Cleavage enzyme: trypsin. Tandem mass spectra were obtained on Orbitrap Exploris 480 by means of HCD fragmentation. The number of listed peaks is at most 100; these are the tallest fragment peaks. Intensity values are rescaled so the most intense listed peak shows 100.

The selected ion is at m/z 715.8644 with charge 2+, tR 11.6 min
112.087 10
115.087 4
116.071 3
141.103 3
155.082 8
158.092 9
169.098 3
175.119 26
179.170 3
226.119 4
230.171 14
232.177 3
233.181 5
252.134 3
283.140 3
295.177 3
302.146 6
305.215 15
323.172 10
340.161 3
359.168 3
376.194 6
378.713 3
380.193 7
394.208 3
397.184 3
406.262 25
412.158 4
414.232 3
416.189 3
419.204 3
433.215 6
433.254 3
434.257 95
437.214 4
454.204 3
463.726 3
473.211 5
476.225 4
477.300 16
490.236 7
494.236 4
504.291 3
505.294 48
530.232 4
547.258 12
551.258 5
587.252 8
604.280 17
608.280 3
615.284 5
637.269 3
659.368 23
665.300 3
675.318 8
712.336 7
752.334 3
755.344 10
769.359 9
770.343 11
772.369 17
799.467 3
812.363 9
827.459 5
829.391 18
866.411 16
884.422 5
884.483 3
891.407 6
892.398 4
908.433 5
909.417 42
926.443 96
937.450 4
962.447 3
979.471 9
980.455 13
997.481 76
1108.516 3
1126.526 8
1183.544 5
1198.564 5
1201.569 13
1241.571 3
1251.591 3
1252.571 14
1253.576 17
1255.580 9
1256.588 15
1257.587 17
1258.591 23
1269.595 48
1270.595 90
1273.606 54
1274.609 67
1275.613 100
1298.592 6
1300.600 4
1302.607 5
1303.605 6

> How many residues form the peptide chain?
14 amino acid residues.

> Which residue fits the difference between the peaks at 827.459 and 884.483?
The spacing comes out at 57.024. That corresponds to glycine (G), residue mass 57.021.

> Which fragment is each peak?
| m/z | ion |
|---|---|
| 112.087 | Imm-R-NH3 |
| 141.103 | internal-AP-CO |
| 155.082 | internal-PG |
| 158.092 | y1-NH3 |
| 169.098 | internal-AP |
| 175.119 | y1 |
| 226.119 | internal-APG |
| 252.134 | internal-PGP |
| 283.140 | internal-GPAG |
| 302.146 | y3-NH3 |
| 305.215 | cleaved tag |
| 323.172 | internal-APGP |
| 340.161 | internal-PAGGG |
| 359.168 | y4-NH3 |
| 376.194 | y4 |
| 380.193 | internal-PGPAG |
| 397.184 | internal-PAGGGG |
| 406.262 | a1 |
| 416.189 | y5-NH3 |
| 433.215 | y5 |
| 434.257 | b1 |
| 437.214 | internal-PGPAGG |
| 463.726 | y12++ |
| 473.211 | y6-NH3 |
| 477.300 | a2 |
| 490.236 | y6 |
| 505.294 | b2 |
| 530.232 | y7-NH3 |
| 547.258 | y7 |
| 587.252 | y8-NH3 |
| 604.280 | y8 |
| 659.368 | b4 |
| 675.318 | y9 |
| 755.344 | y10-NH3 |
| 772.369 | y10 |
| 799.467 | a6 |
| 812.363 | y11-NH3 |
| 827.459 | b6 |
| 829.391 | y11 |
| 884.483 | b7 |
| 908.433 | y12-H2O |
| 909.417 | y12-NH3 |
| 926.443 | y12 |
| 979.471 | y13-H2O |
| 980.455 | y13-NH3 |
| 997.481 | y13 |

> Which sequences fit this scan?
1) (tmtpro)-EAPGPAGGGGGGSR (firm, 99%)

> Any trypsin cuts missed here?
Zero missed sites.

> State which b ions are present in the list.
b1, b2, b4, b6 and b7.

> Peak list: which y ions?
y1, y4, y5, y6, y7, y8, y9, y10, y11, y12 and y13.

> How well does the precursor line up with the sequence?
The calculated m/z comes out at 715.8690, for an error of -6.4 ppm.